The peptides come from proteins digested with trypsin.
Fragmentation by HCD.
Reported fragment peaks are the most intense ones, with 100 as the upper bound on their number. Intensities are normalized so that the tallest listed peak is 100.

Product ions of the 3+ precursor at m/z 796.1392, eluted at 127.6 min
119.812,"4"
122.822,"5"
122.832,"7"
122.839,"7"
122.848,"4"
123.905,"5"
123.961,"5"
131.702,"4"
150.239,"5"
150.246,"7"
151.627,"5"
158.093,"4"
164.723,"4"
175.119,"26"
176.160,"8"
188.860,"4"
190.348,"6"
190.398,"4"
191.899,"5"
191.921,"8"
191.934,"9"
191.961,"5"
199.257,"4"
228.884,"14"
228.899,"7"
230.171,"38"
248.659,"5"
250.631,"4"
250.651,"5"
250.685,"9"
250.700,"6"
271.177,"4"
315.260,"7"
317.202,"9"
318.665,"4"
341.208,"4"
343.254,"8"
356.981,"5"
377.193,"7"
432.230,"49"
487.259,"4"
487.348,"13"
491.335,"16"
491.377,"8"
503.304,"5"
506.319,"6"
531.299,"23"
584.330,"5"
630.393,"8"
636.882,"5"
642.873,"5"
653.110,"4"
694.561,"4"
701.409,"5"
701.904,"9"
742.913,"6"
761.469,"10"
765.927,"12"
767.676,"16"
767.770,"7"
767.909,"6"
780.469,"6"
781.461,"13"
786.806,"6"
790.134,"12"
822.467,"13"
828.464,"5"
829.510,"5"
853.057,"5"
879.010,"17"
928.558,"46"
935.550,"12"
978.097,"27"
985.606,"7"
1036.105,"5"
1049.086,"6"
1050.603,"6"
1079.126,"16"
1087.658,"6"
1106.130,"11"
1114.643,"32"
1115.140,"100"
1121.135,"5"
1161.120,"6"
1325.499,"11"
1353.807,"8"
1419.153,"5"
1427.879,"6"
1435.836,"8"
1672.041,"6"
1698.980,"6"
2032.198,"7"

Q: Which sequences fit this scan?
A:
1. [+229.1629]-SDVPTVSK[+229.1629]EELLLTQIR	99%

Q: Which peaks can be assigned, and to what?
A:
- 175.119: y1
- 630.393: y5
- 985.606: y8
- 1114.643: y9
- 829.510: y12(2+)
- 928.558: y14(2+)
- 978.097: y15(2+)
- 317.202: b1
- 432.230: b2
- 531.299: b3
- 828.464: b6
- 636.882: b8(2+)
- 701.409: b9(2+)
- 765.927: b10(2+)
- 822.467: b11(2+)
- 879.010: b12(2+)
- 935.550: b13(2+)
- 158.093: y1-NH3
- 271.177: y2-NH3
- 503.304: a3
- 790.134: precursor-H2O(3+)
- 230.171: tag ion

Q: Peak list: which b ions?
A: b1, b2, b3, b6, b8, b9, b10, b11, b12 and b13.